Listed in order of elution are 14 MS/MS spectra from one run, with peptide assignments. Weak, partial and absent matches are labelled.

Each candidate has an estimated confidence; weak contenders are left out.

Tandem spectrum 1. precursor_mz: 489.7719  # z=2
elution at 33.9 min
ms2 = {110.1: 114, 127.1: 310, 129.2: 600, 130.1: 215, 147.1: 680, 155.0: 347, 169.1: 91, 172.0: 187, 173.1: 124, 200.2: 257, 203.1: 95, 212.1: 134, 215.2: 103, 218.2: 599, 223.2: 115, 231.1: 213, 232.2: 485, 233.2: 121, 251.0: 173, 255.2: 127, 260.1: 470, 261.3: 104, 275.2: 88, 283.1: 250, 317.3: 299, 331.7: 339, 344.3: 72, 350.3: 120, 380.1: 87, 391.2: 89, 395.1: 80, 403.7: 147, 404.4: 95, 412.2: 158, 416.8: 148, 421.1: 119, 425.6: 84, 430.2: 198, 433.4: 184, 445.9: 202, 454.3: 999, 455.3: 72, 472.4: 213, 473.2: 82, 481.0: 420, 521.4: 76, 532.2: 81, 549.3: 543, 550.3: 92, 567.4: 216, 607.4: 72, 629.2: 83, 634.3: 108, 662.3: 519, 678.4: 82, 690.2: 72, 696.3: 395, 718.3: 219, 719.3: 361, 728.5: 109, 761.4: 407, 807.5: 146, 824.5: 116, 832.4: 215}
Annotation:
110.1 → immonium H
127.1 → a2
129.2 → y1-18
147.1 → y1
155.0 → b2
200.2 → y2-18
218.2 → y2
255.2 → a3
283.1 → b3
317.3 → y3
331.7 → b6^2
395.1 → b4-17
412.2 → b4
430.2 → y4
481.0 → parent-18^2
521.4 → a5
532.2 → b5-17
549.3 → b5
550.3 → b5 M+1
567.4 → y5
662.3 → b6
696.3 → y6
761.4 → b7
807.5 → y7-17
824.5 → y7
832.4 → b8
Interpretation: [+26.0157]-AGQEHLVAK
Confidence in the match: tentative
Observed mass: 977.529 Da

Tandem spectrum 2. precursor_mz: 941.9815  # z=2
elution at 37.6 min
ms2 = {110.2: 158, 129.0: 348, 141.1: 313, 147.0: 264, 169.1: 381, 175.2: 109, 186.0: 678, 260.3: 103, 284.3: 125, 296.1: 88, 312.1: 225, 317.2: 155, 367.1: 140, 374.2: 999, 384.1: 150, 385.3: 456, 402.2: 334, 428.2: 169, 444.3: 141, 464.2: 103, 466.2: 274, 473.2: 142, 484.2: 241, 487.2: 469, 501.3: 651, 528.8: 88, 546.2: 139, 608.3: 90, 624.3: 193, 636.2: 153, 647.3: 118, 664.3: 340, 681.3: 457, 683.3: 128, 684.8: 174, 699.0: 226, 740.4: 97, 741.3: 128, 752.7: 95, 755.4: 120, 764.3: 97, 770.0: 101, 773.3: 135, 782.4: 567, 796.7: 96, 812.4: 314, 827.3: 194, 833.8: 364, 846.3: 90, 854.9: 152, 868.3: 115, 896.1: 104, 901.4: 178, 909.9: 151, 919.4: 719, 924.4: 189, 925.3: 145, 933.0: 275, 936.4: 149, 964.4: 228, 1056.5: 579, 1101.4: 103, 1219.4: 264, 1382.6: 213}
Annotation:
129.0 → y1-18
147.0 → y1
317.2 → y3
374.2 → y4
384.1 → b3-18
402.2 → b3
473.2 → a4
484.2 → b4-17
487.2 → y5
501.3 → b4
528.8 → y10^2
624.3 → y6
636.2 → a5
647.3 → b5-17
664.3 → b5
681.3 → y7
699.0 → b11^2
741.3 → y13^2
755.4 → b12^2
764.3 → y8-18
782.4 → y8
812.4 → b14^2
827.3 → b6
833.8 → y14^2
901.4 → y9-18
919.4 → y9
933.0 → parent-18^2
936.4 → a7
964.4 → b7
1056.5 → y10
1101.4 → b8
1219.4 → y11
1382.6 → y12
Interpretation: TDK[+57.0215]VYYHHTGHIGGIK
Confidence in the match: leaning
Observed mass: 1881.948 Da

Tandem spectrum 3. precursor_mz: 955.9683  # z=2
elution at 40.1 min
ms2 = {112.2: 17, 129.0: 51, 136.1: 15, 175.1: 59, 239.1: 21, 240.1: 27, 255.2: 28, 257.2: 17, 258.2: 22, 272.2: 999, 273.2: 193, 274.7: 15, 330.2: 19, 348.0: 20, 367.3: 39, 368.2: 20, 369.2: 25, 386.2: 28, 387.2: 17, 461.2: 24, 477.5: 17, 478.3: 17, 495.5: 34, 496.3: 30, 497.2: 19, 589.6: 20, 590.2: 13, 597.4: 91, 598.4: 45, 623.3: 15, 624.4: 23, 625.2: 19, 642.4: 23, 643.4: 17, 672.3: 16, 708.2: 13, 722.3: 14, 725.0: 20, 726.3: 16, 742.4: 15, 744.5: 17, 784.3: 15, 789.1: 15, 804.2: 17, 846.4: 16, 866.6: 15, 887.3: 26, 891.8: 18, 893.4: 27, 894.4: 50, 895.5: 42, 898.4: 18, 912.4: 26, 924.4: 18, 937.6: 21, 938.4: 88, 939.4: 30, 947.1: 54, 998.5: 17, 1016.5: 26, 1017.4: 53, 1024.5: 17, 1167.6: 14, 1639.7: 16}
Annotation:
175.1 → y1
239.1 → b2-18
240.1 → b2-17
255.2 → y2-17
272.2 → y2
386.2 → b3
597.4 → y5
598.4 → y5 M+1
624.4 → b5-18
642.4 → b5
887.3 → b8
894.4 → y8
998.5 → b9-18
1016.5 → b9
Interpretation: KQEQQTGSEPAEPIDPR as its M+1 isotope
Confidence in the match: confident
Theoretical neutral mass: 1908.9177 Da
Bond coverage: 7 of 16
Observed mass: 1909.922 Da (M+1 peak)

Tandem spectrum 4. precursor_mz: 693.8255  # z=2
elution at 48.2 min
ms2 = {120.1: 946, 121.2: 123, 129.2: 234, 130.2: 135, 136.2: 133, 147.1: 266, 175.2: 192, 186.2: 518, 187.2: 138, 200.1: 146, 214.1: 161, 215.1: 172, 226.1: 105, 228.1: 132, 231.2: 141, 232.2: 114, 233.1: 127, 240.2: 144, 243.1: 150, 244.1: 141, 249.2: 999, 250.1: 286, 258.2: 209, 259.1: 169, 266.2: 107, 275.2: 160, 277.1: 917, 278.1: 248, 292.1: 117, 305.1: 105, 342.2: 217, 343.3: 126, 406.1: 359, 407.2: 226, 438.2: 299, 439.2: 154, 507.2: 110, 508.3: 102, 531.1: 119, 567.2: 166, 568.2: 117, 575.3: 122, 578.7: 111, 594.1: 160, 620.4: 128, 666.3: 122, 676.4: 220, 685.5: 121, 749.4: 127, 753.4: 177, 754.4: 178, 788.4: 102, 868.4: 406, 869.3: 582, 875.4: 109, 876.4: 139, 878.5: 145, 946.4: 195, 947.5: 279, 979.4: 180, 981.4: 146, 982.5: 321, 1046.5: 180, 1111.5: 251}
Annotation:
136.2 → immonium Y
147.1 → y1
249.2 → a2
275.2 → y2
277.1 → b2
406.1 → b3
438.2 → y3
567.2 → y4
620.4 → y10^2
666.3 → y5
753.4 → y6
868.4 → y7
981.4 → y8
Interpretation: FEELN[+0.9840]SVEYQK
Confidence in the match: confident
Theoretical neutral mass: 1385.6351 Da
Error: +1.0 ppm
Bond coverage: 10 of 10
Observed mass: 1385.636 Da

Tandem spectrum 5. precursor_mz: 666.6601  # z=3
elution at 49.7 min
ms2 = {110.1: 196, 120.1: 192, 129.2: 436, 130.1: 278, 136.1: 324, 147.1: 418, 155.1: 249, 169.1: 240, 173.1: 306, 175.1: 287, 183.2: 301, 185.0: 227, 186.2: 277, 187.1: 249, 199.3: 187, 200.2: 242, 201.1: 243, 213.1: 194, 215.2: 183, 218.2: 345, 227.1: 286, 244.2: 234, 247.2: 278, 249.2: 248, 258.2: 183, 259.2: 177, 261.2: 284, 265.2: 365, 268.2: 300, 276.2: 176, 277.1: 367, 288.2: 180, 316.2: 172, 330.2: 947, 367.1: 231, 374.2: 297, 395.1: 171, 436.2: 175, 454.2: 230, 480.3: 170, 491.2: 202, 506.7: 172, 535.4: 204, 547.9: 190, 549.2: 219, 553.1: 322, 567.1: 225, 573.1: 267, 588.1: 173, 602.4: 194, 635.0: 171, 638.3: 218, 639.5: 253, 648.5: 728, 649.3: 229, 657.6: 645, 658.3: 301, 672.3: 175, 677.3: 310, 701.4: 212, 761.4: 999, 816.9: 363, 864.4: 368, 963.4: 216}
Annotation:
120.1 → immonium F
129.2 → y1-18
136.1 → immonium Y
147.1 → y1
173.1 → a2
200.2 → y2-18
201.1 → b2
218.2 → y2
330.2 → b3-18
573.1 → y5
648.5 → y10^2
701.4 → y6
761.4 → y12^2
864.4 → y7
963.4 → y8
Interpretation: EAM[+15.9949]EPEFK[+57.0215]VYQQQVAK
Confidence in the match: leaning
Observed mass: 1996.958 Da

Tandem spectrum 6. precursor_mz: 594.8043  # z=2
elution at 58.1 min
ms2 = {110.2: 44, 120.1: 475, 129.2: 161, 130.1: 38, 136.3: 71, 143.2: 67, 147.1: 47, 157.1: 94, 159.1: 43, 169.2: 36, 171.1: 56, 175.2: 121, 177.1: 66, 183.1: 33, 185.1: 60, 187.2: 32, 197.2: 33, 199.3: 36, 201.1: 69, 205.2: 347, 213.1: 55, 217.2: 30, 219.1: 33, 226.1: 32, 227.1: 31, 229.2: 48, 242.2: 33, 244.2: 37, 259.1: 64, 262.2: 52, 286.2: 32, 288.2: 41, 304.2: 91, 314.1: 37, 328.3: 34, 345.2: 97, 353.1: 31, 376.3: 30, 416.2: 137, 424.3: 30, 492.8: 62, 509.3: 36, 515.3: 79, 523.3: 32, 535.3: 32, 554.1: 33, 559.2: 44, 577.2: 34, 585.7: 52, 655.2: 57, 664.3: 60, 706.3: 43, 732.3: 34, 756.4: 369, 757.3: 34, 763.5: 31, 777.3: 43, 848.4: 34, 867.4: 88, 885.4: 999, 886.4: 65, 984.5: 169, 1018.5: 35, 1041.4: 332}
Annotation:
157.1 → y1-18
175.2 → y1
177.1 → a2
187.2 → b2-18
205.2 → b2
286.2 → b3-18
288.2 → y2
304.2 → b3
328.3 → y3-17
345.2 → y3
416.2 → y4
492.8 → y10^2
515.3 → y5
559.2 → a6
756.4 → y8
757.3 → y8 M+1
867.4 → y9-18
885.4 → y9
886.4 → y9 M+1
984.5 → y10
1041.4 → y11
Interpretation: FGVED[-18.0106]GSVAGLR
Confidence in the match: leaning
Alternatives: FGVEDGS[-18.0106]VAGLR (doubtful)
These differ only in where the modification sits.
Observed mass: 1187.594 Da

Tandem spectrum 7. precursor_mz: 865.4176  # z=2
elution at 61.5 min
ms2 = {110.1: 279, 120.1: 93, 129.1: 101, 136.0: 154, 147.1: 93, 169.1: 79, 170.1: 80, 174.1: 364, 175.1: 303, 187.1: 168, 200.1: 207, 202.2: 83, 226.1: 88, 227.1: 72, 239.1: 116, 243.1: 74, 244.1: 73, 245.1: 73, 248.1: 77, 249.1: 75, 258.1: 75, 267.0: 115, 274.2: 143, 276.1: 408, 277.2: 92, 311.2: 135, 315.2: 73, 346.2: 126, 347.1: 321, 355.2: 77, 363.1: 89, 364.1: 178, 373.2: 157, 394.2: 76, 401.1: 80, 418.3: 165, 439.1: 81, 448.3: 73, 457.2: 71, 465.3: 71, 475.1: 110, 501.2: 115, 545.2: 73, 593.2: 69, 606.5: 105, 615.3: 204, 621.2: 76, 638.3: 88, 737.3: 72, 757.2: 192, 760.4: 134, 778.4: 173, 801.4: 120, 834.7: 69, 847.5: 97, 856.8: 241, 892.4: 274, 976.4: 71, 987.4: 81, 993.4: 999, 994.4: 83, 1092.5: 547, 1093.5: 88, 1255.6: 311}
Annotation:
136.0 → immonium Y
175.1 → y1
248.1 → a2
258.1 → b2-18
274.2 → y2
276.1 → b2
347.1 → b3
355.2 → y3-18
373.2 → y3
457.2 → b4-18
475.1 → b4
501.2 → y4
615.3 → y5
621.2 → b5-17
638.3 → b5
737.3 → b6
760.4 → y6-18
778.4 → y6
892.4 → y7
976.4 → y8-17
993.4 → y8
994.4 → y8 M+1
1092.5 → y9
1093.5 → y9 M+1
1255.6 → y10
Interpretation: GW[+31.9898]AQYVTNYNQVVR
Confidence in the match: fairly confident
Theoretical neutral mass: 1728.8220 Da
Error: -0.8 ppm
Bond coverage: 12 of 13
From protein: Uncharacterized protein (SPN3US_0032, G5DEC5)
Residues: 242-255
Organism: Salmonella phage
Observed mass: 1728.821 Da

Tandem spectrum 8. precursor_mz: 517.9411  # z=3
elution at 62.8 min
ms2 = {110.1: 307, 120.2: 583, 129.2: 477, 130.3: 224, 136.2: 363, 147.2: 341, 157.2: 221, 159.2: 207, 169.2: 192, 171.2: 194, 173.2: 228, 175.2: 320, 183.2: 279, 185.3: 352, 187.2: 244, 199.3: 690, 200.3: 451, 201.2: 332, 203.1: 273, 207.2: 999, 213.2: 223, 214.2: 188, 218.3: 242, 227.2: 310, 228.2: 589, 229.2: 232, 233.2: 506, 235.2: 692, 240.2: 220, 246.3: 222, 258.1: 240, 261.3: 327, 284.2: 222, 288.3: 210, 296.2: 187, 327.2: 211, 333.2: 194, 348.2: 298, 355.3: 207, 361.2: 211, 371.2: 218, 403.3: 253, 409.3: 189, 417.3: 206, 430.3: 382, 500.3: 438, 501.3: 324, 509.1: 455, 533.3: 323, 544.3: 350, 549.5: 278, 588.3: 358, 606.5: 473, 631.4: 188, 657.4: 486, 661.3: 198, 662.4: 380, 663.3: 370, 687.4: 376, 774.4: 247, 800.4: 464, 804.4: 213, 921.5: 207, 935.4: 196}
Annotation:
120.2 → immonium F
147.2 → y1
218.3 → y2
228.2 → b2
333.2 → y6^2
417.3 → y4
549.5 → y10^2
662.4 → y12^2
Interpretation: INLLDDSDFTKAAK as its M+1 isotope
Confidence in the match: confident
Theoretical neutral mass: 1549.7988 Da
Bond coverage: 6 of 13
Observed mass: 1550.801 Da (M+1 peak)

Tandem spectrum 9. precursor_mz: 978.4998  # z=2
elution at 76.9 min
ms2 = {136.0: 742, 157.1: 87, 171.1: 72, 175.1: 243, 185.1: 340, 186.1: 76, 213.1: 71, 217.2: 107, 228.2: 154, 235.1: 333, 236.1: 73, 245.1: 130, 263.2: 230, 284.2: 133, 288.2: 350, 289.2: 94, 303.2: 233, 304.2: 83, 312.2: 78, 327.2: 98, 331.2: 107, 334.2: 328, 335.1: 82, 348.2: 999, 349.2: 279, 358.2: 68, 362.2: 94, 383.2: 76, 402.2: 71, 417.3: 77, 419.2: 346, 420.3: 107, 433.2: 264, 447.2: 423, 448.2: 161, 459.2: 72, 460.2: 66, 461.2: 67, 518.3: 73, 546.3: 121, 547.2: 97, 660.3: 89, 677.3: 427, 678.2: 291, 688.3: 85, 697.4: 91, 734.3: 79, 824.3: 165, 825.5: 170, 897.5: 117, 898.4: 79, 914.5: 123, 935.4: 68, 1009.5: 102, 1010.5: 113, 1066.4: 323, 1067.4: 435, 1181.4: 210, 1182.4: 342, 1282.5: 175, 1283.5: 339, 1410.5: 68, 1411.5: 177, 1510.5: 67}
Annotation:
136.0 → immonium Y
157.1 → a2 or y1-18
175.1 → y1
185.1 → b2
288.2 → y2
348.2 → b3
417.3 → y3
419.2 → a4
447.2 → b4
448.2 → b4 M+1
518.3 → a5
546.3 → b5
660.3 → y5-17
677.3 → y5
824.3 → y6
935.4 → y7-17
1009.5 → y8
1066.4 → y9
1181.4 → y10
1282.5 → y11
1410.5 → y12
Interpretation: IAYVVQTN[+0.9840]GGQFPYELR
Confidence in the match: fairly confident
Alternatives: IAYVVQTNGGQ[+0.9840]FPYELR (doubtful)
These differ only in where the modification sits.
Theoretical neutral mass: 1954.9789 Da
Error: +3.2 ppm
Bond coverage: 13 of 16
Observed mass: 1954.985 Da

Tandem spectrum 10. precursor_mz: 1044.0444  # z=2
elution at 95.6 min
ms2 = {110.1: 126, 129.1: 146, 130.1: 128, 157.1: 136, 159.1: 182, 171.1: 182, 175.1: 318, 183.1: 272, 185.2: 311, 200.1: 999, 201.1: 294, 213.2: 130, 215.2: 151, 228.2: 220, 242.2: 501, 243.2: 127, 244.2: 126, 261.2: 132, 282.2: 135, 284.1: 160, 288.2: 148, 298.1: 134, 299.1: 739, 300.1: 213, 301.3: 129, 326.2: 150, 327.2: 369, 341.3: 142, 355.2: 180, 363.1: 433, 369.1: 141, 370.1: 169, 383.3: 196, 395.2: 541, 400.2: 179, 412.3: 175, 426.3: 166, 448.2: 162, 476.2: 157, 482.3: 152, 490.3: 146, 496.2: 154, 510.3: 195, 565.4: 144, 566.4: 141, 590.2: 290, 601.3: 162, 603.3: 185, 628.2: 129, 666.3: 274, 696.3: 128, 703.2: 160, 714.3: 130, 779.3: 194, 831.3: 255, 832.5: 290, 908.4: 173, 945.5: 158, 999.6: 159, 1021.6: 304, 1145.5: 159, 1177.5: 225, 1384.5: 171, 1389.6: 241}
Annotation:
157.1 → a2 or y1-18
175.1 → y1
185.2 → b2
215.2 → y2-17
242.2 → b3
327.2 → a4
355.2 → b4
395.2 → y3
510.3 → y4
666.3 → y6
779.3 → y7
908.4 → y8
1021.6 → y9
1177.5 → y11
1389.6 → y13
Interpretation: LAGLQTNPDGVLELGVDYGR
Confidence in the match: fairly confident
Theoretical neutral mass: 2086.0695 Da
Error: +2.3 ppm
Bond coverage: 12 of 19
Observed mass: 2086.074 Da

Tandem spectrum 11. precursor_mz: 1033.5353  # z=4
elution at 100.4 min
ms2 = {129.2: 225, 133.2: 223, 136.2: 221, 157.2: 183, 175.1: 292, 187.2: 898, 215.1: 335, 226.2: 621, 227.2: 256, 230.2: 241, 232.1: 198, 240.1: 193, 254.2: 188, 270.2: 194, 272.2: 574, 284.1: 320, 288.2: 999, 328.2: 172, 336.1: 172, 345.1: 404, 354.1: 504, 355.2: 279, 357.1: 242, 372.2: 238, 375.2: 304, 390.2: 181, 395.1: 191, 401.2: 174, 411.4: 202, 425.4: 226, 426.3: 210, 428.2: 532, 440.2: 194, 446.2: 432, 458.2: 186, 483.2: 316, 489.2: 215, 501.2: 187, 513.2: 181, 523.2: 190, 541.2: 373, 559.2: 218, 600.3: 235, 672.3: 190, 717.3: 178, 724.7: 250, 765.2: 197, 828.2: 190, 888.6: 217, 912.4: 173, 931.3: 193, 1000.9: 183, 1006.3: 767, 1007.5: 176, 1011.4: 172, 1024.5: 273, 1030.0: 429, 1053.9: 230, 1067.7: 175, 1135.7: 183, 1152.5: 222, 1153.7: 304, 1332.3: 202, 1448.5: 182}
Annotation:
136.2 → immonium Y
157.2 → y1-18
175.1 → y1
187.2 → a2
215.1 → b2
270.2 → y2-18
288.2 → y2
357.1 → b3-18
375.2 → b3
401.2 → b7^2
428.2 → b4-18
446.2 → b4
483.2 → y8^2
523.2 → y4-17
541.2 → b5-18 or y9^2
559.2 → b5
672.3 → b6
888.6 → y23^3
912.4 → b8-18
931.3 → y24^3
1006.3 → y26^3
1030.0 → y27^3
1067.7 → y28^3
1153.7 → y30^3
1332.3 → y23^2
Interpretation: TIC[+57.0215]ALLEELAPQKPQGVVNYHDLITFVDDRPGHDLR as its M+1 isotope
Confidence in the match: fairly confident
Theoretical neutral mass: 4129.1055 Da
Bond coverage: 14 of 35
Observed mass: 4130.112 Da (M+1 peak)

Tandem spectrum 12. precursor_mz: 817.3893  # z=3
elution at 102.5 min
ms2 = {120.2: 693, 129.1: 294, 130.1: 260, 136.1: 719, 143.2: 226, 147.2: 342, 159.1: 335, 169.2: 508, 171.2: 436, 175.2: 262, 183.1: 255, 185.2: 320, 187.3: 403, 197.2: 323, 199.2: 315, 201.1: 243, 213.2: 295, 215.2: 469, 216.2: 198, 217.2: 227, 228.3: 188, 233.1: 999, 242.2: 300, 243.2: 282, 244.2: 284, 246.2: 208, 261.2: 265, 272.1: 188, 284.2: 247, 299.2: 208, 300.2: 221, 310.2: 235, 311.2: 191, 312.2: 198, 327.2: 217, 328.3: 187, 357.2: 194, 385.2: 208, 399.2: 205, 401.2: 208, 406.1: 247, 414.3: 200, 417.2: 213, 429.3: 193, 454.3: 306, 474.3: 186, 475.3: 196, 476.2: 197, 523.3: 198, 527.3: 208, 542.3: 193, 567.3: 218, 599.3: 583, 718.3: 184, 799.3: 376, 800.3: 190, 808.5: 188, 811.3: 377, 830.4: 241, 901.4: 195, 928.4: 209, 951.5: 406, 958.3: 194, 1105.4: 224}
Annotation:
120.2 → immonium F
129.1 → y1-18
147.2 → y1
233.1 → a2
261.2 → b2
284.2 → y2
300.2 → y4^2
599.3 → y4
811.3 → y6
958.3 → y7
1105.4 → y8
Interpretation: M[+15.9949]IPDNSLSMVQLFFPDPW[+31.9898]HK
Confidence in the match: doubtful
Alternatives: MIPDNSLSM[+15.9949]VQLFFPDPW[+31.9898]HK (doubtful)
These differ only in where the modification sits.
Observed mass: 2449.146 Da

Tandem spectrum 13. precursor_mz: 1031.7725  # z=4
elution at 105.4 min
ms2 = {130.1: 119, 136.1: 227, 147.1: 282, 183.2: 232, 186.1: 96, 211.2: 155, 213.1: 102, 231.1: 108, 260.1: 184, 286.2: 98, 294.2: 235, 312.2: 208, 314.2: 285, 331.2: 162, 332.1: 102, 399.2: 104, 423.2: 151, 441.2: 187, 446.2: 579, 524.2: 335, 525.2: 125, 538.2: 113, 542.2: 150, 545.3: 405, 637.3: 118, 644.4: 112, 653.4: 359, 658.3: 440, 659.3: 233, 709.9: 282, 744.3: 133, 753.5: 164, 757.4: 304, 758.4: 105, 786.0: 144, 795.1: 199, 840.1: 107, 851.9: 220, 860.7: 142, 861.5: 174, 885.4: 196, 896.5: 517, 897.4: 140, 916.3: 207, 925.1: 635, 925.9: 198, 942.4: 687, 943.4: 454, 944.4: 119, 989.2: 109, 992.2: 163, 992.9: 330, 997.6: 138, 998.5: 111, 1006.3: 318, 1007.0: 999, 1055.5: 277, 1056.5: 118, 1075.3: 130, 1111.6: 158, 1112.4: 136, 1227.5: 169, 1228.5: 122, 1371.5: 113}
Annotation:
136.1 → immonium Y
147.1 → y1
260.1 → y2
312.2 → b3-18
314.2 → y3-17
331.2 → y3
441.2 → b4-18
446.2 → y4
538.2 → b9^2
542.2 → b5-18
545.3 → y5
653.4 → b11^2
658.3 → y6
659.3 → y6 M+1
709.9 → b12^2
753.5 → b13^2
757.4 → y7
758.4 → y7 M+1
851.9 → b23^3 or b15-18^2
885.4 → y8
896.5 → b16^2
925.1 → b17^2
942.4 → y9
943.4 → y9 M+1
1006.3 → b18^2
1055.5 → y10 or b19^2
1075.3 → b9
1111.6 → b20^2
Interpretation: ISEETH[+57.0215]HALTELSTNAGYPITETLSGSGDLGQVLVDAIK
Confidence in the match: doubtful
Alternatives: ISEETHH[+57.0215]ALTELSTNAGYPITETLSGSGDLGQVLVDAIK (doubtful)
These differ only in where the modification sits.
Observed mass: 4123.061 Da

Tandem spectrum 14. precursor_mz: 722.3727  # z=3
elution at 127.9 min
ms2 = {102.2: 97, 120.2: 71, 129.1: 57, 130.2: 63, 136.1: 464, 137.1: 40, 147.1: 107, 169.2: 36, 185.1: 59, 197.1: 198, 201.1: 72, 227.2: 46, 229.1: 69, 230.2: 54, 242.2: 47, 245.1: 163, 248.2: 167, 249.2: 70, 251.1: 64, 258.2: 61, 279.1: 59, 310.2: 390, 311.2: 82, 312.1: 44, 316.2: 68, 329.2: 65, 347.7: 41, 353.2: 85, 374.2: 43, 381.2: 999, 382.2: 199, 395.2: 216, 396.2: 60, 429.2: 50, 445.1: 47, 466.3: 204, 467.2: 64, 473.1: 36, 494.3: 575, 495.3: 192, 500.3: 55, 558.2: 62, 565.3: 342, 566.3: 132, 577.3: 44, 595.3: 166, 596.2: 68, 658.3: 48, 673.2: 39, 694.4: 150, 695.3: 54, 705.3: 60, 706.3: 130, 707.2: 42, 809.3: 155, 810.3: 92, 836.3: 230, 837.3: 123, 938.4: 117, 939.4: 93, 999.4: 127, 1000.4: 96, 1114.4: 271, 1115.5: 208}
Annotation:
120.2 → immonium F
129.1 → y1-18
136.1 → immonium Y
147.1 → y1
169.2 → a2
197.1 → b2
248.2 → y2
310.2 → b3
353.2 → a4
381.2 → b4
382.2 → b4 M+1
395.2 → y3
396.2 → y3 M+1
466.3 → y4
467.2 → y4 M+1
494.3 → b5
495.3 → b5 M+1
500.3 → y8^2
565.3 → b6
566.3 → b6 M+1
577.3 → y5-18
595.3 → y5
596.2 → y5 M+1
694.4 → b7
695.3 → b7 M+1
705.3 → y6-18
706.3 → y6-17
707.2 → y6-17 M+1
809.3 → b8
810.3 → b8 M+1
836.3 → y7 or y14^2
938.4 → b9
999.4 → y8
1000.4 → y8 M+1
1114.4 → y9
1115.5 → y9 M+1
Interpretation: [+26.0157]-LGLALAEDEIDYLQEAFTK
Confidence in the match: fairly confident
Theoretical neutral mass: 2164.0940 Da
Error: +1.1 ppm
Bond coverage: 15 of 18
Observed mass: 2164.096 Da

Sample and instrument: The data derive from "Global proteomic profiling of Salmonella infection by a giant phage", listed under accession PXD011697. Source species: Salmonella phage SPN3US. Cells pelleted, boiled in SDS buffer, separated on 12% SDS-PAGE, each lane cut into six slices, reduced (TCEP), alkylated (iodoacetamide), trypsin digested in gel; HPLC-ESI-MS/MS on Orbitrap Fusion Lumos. Sample details: material: cells; medium: M9CA medium with glucose. Peptides were produced with trypsin as the protease. The data come from Orbitrap Fusion Lumos. Fragments were measured at unit resolution, so match them within 0.5 m/z.